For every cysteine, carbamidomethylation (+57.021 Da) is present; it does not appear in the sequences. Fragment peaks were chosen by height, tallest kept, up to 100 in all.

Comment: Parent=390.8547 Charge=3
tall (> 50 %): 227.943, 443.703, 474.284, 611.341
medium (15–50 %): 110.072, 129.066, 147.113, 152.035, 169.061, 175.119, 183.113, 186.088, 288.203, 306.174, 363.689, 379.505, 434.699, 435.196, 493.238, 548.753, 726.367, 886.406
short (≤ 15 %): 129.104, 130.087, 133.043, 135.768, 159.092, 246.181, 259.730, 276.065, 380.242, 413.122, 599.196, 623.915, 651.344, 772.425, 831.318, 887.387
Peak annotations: 175.119 y1 +R, 288.203 y2 +I, 474.284 y3 +W, 611.341 y4 +H, 306.174 y4^2+, 726.367 y5 +D, 363.689 y5^2+, 886.406 y6 +C, 443.703 y6^2+, 493.238 y7^2+ +V, 186.088 b2 +GQ, 434.699 y6-H2O^2+, 435.196 y6-NH3^2+, 548.753 y8-NH3^2+, 169.061 b2-NH3, 276.065 CD internal, 413.122 CDH internal, 110.072 imm H, 133.043 imm C(cam), 159.092 imm W
Likeliest peptide: GQVCDHWIR, probability 0.99
PTMs: only the fixed ones; Formula: C50H75N17O14S; Share of listed intensity explained: 65%; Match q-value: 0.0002; Neutral mass: 1169.542 Da

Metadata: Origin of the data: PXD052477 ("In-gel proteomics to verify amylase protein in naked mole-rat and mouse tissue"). Species in the dataset: Mus musculus and Heterocephalus glaber. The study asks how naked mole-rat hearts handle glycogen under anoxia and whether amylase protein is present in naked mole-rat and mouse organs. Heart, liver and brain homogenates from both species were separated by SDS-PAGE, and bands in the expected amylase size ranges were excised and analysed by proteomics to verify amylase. Experimental condition: extract: in-gel tryptic digest. The proteins were cleaved with trypsin. Acquisition: HCD on Orbitrap Exploris 480.